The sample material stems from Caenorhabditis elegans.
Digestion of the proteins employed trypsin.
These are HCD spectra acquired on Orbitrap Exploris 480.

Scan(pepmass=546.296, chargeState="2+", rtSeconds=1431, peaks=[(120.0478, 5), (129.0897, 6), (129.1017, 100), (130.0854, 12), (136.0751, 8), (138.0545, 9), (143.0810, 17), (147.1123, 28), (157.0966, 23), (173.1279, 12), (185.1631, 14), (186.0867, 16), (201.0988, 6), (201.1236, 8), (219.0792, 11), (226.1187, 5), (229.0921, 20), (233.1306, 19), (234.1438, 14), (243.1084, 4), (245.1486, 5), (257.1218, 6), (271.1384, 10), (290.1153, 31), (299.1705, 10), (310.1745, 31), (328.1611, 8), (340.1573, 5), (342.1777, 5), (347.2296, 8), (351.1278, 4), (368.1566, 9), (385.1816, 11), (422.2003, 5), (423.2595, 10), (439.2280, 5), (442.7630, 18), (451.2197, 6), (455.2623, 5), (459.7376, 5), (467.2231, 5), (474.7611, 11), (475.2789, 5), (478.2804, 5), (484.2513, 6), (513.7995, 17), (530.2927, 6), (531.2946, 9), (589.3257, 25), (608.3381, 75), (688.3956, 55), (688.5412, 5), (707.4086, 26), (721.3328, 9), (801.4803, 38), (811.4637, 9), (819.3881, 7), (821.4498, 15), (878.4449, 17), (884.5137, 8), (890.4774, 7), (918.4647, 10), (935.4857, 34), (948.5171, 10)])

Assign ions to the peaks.
147.1123,y1 +K
310.1745,y2 +Y
423.2595,y3 +I
608.3381,y5 +GQ
707.4086,y6 +V
821.4498,y7 +N
935.4857,y8 +N
157.0966,b2 +GV
271.1384,b3 +N
385.1816,b4 +N
484.2513,b5 +V
130.0854,y1-NH3
918.4647,y8-NH3
459.7376,y8-NH3++
368.1566,b4-NH3
467.2231,b5-NH3
129.1017,a2
186.0867,GQ internal
201.0988,NN-CO internal
229.0921,NN internal
299.1705,GQI internal
328.1611,VNN internal
136.0751,Imm-Y

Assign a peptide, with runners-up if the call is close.
* GVNNVGQIYK - very strong, 99%

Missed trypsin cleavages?
No missed cleavages.

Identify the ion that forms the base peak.
The peak at m/z 129.1017 is the ion a2, which here means the first 2 residues (GV), charge 1+, minus CO.

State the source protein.
Succinate dehydrogenase cytochrome b560 subunit, mitochondrial (mev-1, P41956), residues 144 to 153.